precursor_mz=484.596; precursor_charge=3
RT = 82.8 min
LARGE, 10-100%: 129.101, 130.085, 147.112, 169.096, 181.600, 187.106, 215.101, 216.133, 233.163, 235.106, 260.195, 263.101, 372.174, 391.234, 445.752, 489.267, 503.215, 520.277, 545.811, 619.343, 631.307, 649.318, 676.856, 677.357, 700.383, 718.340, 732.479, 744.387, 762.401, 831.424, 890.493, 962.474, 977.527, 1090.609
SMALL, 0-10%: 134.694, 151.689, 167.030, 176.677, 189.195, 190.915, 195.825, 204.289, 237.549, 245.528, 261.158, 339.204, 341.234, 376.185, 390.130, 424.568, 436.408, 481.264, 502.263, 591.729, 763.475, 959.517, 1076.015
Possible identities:
1. VDFLSKLP(+15.99)EM(+15.99)LK [0.70]
2. something unlisted [0.30]
Measured neutral mass: 1450.766 Da
What each peak is:
147.11,y1 +K
260.20,y2 +L
649.32,y5 +P(+15.99)EM(+15.99)
762.40,y6 +L
890.49,y7 +K
445.75,y7^2
977.53,y8 +S
489.27,y8^2
1090.61,y9 +L
545.81,y9^2
619.34,y10^2 +F
676.86,y11^2 +D
215.10,b2 +VD
129.10,y1-H2O
130.09,y1-NH3
631.31,y5-H2O
744.39,y6-H2O
959.52,y8-H2O
187.11,a2
216.13,SK internal
233.16,FL-CO internal
235.11,DF-CO internal
261.16,FL internal
263.10,DF internal
376.19,DFL internal
390.13,P(+15.99)EM(+15.99) internal
503.22,LP(+15.99)EM(+15.99) internal
677.36,y11^2 iso1

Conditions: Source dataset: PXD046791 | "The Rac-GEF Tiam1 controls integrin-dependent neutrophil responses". Organism of origin: Mus musculus. Peptides were generated by digestion with trypsin. Data were collected with HCD fragmentation on Orbitrap Fusion Lumos.